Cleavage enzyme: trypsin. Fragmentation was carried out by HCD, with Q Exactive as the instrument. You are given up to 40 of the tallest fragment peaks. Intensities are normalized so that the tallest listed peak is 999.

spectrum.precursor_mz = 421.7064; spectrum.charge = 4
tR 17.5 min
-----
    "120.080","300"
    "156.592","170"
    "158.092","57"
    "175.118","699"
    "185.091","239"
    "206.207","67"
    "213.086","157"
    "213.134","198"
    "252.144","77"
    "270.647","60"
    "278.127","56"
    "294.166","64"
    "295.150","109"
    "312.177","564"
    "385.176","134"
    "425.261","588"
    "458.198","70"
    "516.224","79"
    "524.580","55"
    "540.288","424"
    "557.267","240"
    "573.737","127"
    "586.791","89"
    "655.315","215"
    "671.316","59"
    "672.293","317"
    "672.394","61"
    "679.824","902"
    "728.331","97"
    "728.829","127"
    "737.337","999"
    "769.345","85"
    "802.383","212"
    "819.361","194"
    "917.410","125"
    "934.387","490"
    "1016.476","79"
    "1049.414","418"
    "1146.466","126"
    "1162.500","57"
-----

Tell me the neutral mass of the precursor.
1682.796 Da, the result of (m/z minus 1.00728) times 4.

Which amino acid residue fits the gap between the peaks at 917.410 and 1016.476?
Here the gap is 99.066, a match for valine (V) with its residue mass of 99.068.

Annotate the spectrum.
175.118  y1
312.177  y2
156.592  y2^2
425.261  y3
213.134  y3^2
540.288  y4
270.647  y4^2
655.315  y5
802.383  y6
917.410  y7
1016.476  y8
586.791  y9^2
679.824  y11^2
737.337  y12^2
158.092  y1-NH3
294.166  y2-H2O
295.150  y2-NH3
671.316  y11-NH3^2
728.331  y12-H2O^2
728.829  y12-NH3^2
185.091  int PD-CO
213.086  int PD
458.198  int DGER
120.080  imm F

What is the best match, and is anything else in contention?
IPDGERVDFDDIHR
ID confidence: 99%

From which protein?
Troponin T, cardiac muscle (Tnnt2, P50752), residues 92 to 105.

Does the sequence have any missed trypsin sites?
1 altogether: after R6.

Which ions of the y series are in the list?
y1, y2, y3, y4, y5, y6, y7, y8, y9, y11 and y12.